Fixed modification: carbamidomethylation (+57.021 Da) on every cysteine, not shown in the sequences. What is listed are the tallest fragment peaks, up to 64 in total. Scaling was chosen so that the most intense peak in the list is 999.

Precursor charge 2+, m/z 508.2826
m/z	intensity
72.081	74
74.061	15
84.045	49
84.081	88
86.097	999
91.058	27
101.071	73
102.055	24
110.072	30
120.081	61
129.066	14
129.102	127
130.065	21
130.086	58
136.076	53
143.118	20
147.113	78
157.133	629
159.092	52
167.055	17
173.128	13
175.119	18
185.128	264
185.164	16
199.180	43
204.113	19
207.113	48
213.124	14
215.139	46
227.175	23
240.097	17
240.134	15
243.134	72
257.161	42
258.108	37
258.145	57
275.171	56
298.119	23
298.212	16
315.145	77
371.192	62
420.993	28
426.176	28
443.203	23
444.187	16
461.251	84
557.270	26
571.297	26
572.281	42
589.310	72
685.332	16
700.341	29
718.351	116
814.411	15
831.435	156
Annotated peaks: y1 (147.113); y2 (275.171); y3 (461.251); y4 (589.310); y5 (718.351); y6 (831.435); b2 (185.128); b3 (298.212); y1-H2O (129.102); y1-NH3 (130.086); y2-H2O (257.161); y2-NH3 (258.145); y4-H2O (571.297); y4-NH3 (572.281); y5-H2O (700.341); y6-NH3 (814.411); a2 (157.133); internal LL-CO (199.180); internal LE-CO (215.139); internal LL (227.175); internal EQ-H2O (240.097); internal LE (243.134); internal EQ (258.108); internal QW (315.145); internal LEQ (371.192); internal EQW-H2O (426.176); internal QWQ (443.203); internal EQW (444.187); internal LEQW (557.270); Imm-E-H2O (84.045); Imm-K-NH3 (84.081); Imm-L/I (86.097); Imm-Q (101.071); Imm-E (102.055); Imm-W (159.092)
Suggested sequence: ALLEQWQK - firm
Mods: none
Theoretical neutral mass: 1014.5498 Da
From protein: SEC-C domain-containing protein (RIL182_01641, C7G7Y5)
Protein positions: 2-9

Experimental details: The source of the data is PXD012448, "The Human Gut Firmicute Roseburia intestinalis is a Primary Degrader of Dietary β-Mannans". Sample: Roseburia intestinalis L1-82. The sample: strain: L1-82; genome: PRJNA30005; medium: YCFA with 0.5% acetylated galactoglucomannan; time: mid-exponential phase. The proteins were cleaved with trypsin. Setup: Q Exactive, HCD.